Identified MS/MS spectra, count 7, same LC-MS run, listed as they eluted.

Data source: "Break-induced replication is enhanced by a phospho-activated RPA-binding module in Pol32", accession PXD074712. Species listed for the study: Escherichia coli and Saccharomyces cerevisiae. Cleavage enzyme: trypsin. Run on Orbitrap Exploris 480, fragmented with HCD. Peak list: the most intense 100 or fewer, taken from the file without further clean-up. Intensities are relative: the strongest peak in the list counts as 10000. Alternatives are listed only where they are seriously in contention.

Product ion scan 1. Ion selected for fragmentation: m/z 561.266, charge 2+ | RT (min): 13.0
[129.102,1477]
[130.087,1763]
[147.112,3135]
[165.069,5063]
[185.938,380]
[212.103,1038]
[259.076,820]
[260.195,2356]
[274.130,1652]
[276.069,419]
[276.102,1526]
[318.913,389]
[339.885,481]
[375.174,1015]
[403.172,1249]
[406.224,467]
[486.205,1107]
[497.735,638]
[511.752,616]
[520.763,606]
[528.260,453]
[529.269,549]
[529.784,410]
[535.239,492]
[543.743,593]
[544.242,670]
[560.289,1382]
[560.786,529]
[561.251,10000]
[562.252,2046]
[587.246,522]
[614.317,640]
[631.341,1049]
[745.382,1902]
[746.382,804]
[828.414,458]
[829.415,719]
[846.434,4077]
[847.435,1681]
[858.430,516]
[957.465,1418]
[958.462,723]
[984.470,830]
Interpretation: M[Oxidation]QTNNQELK
Match probability: 0.99
Formula: C44H76N14O18S
Backbone bonds with an ion: 5 of 8
Peak annotations: 129.10 [y1-H2O]; 130.09 [y1-NH3]; 147.11 [y1]; 212.10 [b2-CH4SO]; 259.08 [b2-NH3]; 260.20 [y2]; 276.10 [b2]; 529.27 [p-CH4SO^2]; 614.32 [y5-NH3]; 631.34 [y5]; 745.38 [y6]; 746.38 [y6 M+1]; 828.41 [y7-H2O]; 829.42 [y7-NH3]; 846.43 [y7]; 847.44 [y7 M+1]; 957.47 [y8-NH3]; 958.46 [y8-NH3 M+1]

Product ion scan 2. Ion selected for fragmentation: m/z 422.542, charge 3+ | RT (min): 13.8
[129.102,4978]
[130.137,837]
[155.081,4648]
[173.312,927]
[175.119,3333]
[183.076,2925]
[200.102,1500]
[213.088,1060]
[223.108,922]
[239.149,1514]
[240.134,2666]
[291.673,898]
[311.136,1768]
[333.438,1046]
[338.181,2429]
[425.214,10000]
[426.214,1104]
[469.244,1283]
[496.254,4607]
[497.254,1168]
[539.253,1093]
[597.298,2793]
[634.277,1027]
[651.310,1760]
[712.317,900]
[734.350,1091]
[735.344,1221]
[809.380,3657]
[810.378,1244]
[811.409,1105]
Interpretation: EAQKPDTASYR
Match probability: 0.99
Formula: C53H84N16O20
Backbone bonds with an ion: 8 of 10
Peak annotations: 175.12 [y1]; 183.08 [b2-H2O]; 200.10 [internal-AQ]; 213.09 [internal-PD]; 311.14 [b3-H2O]; 338.18 [y2]; 425.21 [y3]; 426.21 [y3 M+1]; 469.24 [y8^2]; 496.25 [y4]; 497.25 [y4 M+1]; 597.30 [y5]; 651.31 [b6-H2O]; 712.32 [y6]; 809.38 [y7]; 810.38 [y7 M+1]

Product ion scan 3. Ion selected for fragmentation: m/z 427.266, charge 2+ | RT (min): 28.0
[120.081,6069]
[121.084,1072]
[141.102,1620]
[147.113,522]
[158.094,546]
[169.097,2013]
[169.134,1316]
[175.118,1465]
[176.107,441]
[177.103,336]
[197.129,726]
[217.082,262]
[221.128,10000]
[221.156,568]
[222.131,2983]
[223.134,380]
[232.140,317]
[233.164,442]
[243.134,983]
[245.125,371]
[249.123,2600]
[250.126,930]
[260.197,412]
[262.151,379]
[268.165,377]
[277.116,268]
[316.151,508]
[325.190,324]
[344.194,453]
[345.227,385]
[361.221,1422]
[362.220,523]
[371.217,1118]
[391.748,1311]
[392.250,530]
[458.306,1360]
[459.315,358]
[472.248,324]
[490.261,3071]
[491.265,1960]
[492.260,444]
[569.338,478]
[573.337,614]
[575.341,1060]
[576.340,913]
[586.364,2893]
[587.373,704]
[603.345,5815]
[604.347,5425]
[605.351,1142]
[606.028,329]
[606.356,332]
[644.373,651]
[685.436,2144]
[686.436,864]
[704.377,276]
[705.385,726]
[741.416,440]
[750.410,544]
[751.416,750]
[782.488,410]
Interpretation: APVQLLGR
Match probability: 0.99
Formula: C38H68N12O10
Backbone bonds with an ion: 7 of 7
Peak annotations: 141.10 [a2]; 158.09 [y1-NH3]; 169.10 [b2]; 175.12 [y1]; 232.14 [y2]; 268.17 [b3]; 345.23 [y3]; 391.75 [y7^2]; 392.25 [y7^2 M+1]; 458.31 [y4]; 569.34 [y5-NH3]; 586.36 [y5]; 587.37 [y5 M+1]; 685.44 [y6]; 686.44 [y6 M+1]; 782.49 [y7]

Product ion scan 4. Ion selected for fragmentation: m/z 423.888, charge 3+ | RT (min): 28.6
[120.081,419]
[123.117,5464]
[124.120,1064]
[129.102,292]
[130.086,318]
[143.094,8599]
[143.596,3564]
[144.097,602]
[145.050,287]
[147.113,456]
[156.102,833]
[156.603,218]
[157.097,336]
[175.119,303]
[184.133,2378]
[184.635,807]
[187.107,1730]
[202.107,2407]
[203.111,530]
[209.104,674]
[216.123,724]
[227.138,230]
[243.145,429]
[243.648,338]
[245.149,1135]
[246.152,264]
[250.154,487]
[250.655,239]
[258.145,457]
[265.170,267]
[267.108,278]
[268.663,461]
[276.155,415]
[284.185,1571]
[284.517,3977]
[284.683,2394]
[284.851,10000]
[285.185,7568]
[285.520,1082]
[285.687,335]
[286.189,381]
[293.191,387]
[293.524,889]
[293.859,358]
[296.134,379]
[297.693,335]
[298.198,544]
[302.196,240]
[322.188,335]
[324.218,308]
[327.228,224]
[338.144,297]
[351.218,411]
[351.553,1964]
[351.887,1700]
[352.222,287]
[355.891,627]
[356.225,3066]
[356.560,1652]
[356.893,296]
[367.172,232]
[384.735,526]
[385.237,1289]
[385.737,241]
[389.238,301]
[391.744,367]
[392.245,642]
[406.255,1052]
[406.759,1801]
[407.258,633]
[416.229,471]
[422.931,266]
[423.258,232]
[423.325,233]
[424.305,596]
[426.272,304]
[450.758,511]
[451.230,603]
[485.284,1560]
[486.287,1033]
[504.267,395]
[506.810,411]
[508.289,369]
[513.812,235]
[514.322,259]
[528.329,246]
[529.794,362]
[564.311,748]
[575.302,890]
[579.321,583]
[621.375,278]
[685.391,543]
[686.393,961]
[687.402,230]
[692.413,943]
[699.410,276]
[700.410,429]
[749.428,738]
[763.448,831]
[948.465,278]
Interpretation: IAHELMADLEK
Match probability: 0.90
Formula: C55H92N14O18S
Backbone bonds with an ion: 8 of 10
Peak annotations: 129.10 [y1-H2O]; 130.09 [y1-NH3]; 147.11 [y1]; 258.15 [y2-H2O]; 276.16 [y2]; 322.19 [b3]; 389.24 [y3]; 451.23 [b4]; 504.27 [y4]; 564.31 [b5]; 575.30 [y5]; 948.47 [y8]

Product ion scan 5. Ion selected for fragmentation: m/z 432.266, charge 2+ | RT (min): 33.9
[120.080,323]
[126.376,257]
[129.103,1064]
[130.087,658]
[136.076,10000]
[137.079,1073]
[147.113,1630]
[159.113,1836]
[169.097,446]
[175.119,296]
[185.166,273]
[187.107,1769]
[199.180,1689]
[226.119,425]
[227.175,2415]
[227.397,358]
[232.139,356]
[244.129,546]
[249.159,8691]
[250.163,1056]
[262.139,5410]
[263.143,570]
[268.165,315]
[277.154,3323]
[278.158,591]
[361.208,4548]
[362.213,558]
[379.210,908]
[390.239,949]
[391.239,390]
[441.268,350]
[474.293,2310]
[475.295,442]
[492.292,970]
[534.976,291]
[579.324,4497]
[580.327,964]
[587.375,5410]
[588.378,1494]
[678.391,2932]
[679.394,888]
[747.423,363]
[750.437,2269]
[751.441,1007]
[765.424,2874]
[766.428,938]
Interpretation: LYLIVDK
Match probability: 0.99
Formula: C42H70N8O11
Backbone bonds with an ion: 6 of 6
Peak annotations: 129.10 [y1-H2O]; 130.09 [y1-NH3]; 136.08 [immonium Y]; 137.08 [immonium Y M+1]; 147.11 [y1]; 199.18 [internal-LI-CO]; 227.18 [internal-LI]; 244.13 [y2-H2O]; 249.16 [a2]; 250.16 [a2 M+1]; 262.14 [y2]; 263.14 [y2 M+1]; 277.15 [b2]; 278.16 [b2 M+1]; 361.21 [y3]; 362.21 [y3 M+1]; 390.24 [b3]; 391.24 [b3 M+1]; 441.27 [internal-LIVD]; 474.29 [y4]; 475.30 [y4 M+1]; 587.38 [y5]; 588.38 [y5 M+1]; 750.44 [y6]; 751.44 [y6 M+1]

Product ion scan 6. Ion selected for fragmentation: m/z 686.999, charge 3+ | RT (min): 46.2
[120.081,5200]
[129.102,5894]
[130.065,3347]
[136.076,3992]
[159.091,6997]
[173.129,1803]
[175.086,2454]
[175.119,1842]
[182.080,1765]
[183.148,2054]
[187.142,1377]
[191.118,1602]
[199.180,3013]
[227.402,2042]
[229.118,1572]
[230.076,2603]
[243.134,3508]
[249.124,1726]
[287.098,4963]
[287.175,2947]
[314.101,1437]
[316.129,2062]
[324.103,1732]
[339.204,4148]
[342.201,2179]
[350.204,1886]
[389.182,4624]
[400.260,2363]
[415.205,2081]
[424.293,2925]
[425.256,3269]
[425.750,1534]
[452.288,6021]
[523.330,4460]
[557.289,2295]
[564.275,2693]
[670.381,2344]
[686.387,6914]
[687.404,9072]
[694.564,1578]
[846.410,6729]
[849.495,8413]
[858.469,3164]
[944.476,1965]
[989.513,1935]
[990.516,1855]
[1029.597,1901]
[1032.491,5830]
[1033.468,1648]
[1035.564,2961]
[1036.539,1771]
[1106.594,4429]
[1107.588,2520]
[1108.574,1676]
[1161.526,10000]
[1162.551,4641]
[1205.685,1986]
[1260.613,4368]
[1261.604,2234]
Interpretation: DNGIYC[Carbamidomethyl]MVAGEPIVDHIR
Match probability: 0.90
Formula: C88H139N25O28S2
Backbone bonds with an ion: 8 of 17
Peak annotations: 136.08 [immonium Y]; 175.12 [y1]; 230.08 [b2]; 287.10 [b3]; 425.26 [y3]; 849.50 [y7]; 1035.56 [y9]; 1106.59 [y10]; 1107.59 [y10 M+1]; 1205.69 [y11]

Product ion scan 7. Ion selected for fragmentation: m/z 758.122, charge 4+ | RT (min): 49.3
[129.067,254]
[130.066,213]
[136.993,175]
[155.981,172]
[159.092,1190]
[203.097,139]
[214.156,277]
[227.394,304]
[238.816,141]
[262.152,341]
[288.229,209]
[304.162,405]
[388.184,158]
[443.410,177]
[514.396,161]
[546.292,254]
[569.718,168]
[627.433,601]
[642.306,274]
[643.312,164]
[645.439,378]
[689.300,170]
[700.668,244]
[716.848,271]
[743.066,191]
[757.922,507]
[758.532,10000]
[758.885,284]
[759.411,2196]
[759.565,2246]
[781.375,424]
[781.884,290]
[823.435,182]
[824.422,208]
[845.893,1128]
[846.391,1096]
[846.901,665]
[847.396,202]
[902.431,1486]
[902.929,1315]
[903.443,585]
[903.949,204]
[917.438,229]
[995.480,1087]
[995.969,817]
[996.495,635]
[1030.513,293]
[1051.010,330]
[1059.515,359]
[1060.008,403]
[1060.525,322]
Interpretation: QIALTEQGAQWLEENREQVEMIEER
Match probability: 0.90
Formula: C128H205N37O46S
Backbone bonds with an ion: 8 of 24
Peak annotations: 129.07 [internal-GA]; 159.09 [immonium W]; 214.16 [a2]; 304.16 [y2]; 546.29 [y4]; 716.85 [y11^2]; 781.38 [y12^2]; 823.44 [b8-H2O]; 824.42 [b8-NH3]; 845.89 [y13^2]; 846.39 [y13^2 M+1]; 846.90 [y13^2 M+2]; 847.40 [y13^2 M+3]; 902.43 [y14^2]; 902.93 [y14^2 M+1]; 995.48 [y15^2]; 1051.01 [y16-NH3^2]; 1059.52 [y16^2]; 1060.01 [y16^2 M+1]